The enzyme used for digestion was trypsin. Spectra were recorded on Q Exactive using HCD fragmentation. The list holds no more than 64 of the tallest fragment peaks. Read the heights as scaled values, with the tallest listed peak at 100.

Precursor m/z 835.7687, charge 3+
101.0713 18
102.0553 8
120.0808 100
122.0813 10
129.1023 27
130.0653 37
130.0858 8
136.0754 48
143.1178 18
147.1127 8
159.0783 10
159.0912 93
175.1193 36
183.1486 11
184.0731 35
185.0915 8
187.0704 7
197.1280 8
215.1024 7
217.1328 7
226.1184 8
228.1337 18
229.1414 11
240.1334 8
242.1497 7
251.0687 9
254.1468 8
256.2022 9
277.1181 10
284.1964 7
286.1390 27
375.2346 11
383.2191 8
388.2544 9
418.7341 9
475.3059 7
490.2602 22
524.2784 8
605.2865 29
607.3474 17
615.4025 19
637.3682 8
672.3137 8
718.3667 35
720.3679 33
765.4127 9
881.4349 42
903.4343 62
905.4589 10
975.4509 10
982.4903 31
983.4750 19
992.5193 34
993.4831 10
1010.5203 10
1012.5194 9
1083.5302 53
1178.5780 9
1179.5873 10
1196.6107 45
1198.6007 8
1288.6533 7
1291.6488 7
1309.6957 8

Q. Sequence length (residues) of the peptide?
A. The peptide has 22 residues.

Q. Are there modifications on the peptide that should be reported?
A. Modifications to report: none.

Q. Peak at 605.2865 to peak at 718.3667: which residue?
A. Here the gap is 113.0802, a match for leucine or isoleucine (L/I) with its residue mass of 113.0841.

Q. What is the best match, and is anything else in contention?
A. IPVNNVQASSWLLTTYLDDSLR 0.99

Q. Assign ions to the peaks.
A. imm Q (101.0713), imm Y (136.0754), imm W (159.0912), y_1 (175.1193), a_2 (183.1486), int. PV (197.1280), int. VQ (228.1337), y_3 (375.2346), y_4 (490.2602), int. PVNNV (524.2784), y_5 (605.2865), b_6 (637.3682), y_6 (718.3667), b_7 (765.4127), y_7 (881.4349), y_8 (982.4903), b_10-H2O (992.5193), b_10-NH3 (993.4831), b_10 (1010.5203), y_9 (1083.5302), b_11-H2O (1178.5780), b_11-NH3 (1179.5873), b_11 (1196.6107), b_12 (1309.6957)